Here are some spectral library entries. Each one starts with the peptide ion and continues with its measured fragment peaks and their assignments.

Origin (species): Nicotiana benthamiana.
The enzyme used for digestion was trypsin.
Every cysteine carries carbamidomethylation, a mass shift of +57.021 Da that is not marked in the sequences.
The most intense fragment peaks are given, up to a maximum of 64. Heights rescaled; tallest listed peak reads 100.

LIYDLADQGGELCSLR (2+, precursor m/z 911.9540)
(891.429,100) y8
(505.268,73) b4
(689.395,55) b6
(1607.812,48)
(1134.531,48) y10
(484.249,41)
(375.235,41) y3
(812.381,40)
(1205.568,36) y11
(535.264,33) y4
(550.320,30)
(834.418,30) y7
(648.352,27) y5
(605.786,27)
(667.767,27)
(681.355,27)
(392.187,27)
(902.427,26)
(416.234,26)
(799.386,26)
(260.200,25)
(288.197,25)
(1019.502,25) y9
(717.417,25)
(894.450,25)
(689.377,24)
(775.561,23)
(675.264,23)
(546.296,23)
(779.432,23)
(578.250,22)
(511.175,22)
(790.363,22) y14-NH3 2+
(455.292,21)
(707.533,21)
(784.520,21)
(415.178,20)
(672.375,20)
(794.842,20)
(760.331,19)
(776.184,19)
(612.264,19)
(1314.464,19)
(585.280,19)
(623.221,19)
(855.914,19)
(366.130,19)
(803.884,19)
(791.394,18)
(633.324,18)
(715.370,18)
(600.320,18)
(679.290,18)
(1090.523,18)
(1001.490,17) y9-H2O
(724.369,17)
(1431.635,17) b13-NH3
(1351.544,17)
(576.303,17)
(618.358,17) b5
(1324.606,17)
(407.257,16)
(714.482,16)
(601.343,16)
Confidence: high, 99%